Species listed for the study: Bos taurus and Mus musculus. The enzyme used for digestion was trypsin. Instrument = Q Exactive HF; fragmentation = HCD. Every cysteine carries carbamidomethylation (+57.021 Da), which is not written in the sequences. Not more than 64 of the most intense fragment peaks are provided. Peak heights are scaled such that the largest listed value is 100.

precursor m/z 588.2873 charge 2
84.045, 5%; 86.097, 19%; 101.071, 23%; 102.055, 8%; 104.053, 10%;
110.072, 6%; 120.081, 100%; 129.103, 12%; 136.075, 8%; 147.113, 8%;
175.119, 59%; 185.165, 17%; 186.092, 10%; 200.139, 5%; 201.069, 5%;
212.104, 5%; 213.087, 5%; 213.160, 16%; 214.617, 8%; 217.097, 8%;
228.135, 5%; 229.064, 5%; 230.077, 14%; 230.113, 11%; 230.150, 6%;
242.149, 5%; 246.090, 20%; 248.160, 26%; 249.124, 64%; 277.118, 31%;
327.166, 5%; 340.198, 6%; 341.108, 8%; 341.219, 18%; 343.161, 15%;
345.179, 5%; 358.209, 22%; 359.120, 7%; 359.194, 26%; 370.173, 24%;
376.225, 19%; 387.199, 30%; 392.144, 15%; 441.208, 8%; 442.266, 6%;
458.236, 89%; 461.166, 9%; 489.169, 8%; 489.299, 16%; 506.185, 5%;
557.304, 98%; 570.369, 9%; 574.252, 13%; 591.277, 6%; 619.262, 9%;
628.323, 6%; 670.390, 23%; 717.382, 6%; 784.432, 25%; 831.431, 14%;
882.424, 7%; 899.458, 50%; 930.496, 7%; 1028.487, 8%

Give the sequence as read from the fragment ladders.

Precursor neutral mass is 1174.560 Da (m/z 588.2873, charge state 2+).

From the C-terminus, the y series, with water plus one proton (19.018) as its origin:
y1 175.119: +156.101 = R
y3 387.199: +212.080 = a gap (could be D + P, in either order)
y4 458.236: +71.037 = A
y5 557.304: +99.068 = V
y6 670.390: +113.086 = L/I
y7 784.432: +114.042 = N
y8 899.458: +115.026 = D
Last y -> MH+ (whole peptide): 276.11 = a gap (could be E + F, in either order)

b series, read from the N-terminus, starting from a proton (1.007):
b2 277.118: +276.111 = a gap (could be E + F, in either order)
b3 392.144: +115.026 = D
b4 506.185: +114.041 = N

What the steps support is [276.111 Da]DNLVA[212.080 Da]R; they leave the rest open. Any L could be I.

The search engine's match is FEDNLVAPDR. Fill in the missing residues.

276.111 Da is FE, whose residues add up to 276.111.
212.080 Da is PD, whose residues add up to 212.080.
Its calculated mass is 1174.562 Da, and the precursor gives 1174.560.

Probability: 99%
Labelled peaks: 175.12 is y1, 387.20 is y3, 458.24 is y4, 557.30 is y5, 670.39 is y6, 784.43 is y7, 899.46 is y8, 277.12 is b2, 392.14 is b3, 506.19 is b4, 370.17 is y3-NH3, 441.21 is y4-NH3, 882.42 is y8-NH3, 249.12 is a2, 185.17 is internal LV-CO, 200.14 is internal NL-CO, 213.09 is internal PD, 213.16 is internal LV, 228.14 is internal NL, 230.08 is internal DN, 341.11 is internal EDN-H2O, 343.16 is internal DNL, 359.12 is internal EDN, 84.05 is imm(E-H2O), 86.10 is imm(L/I), 102.06 is imm(E), 120.08 is imm(F)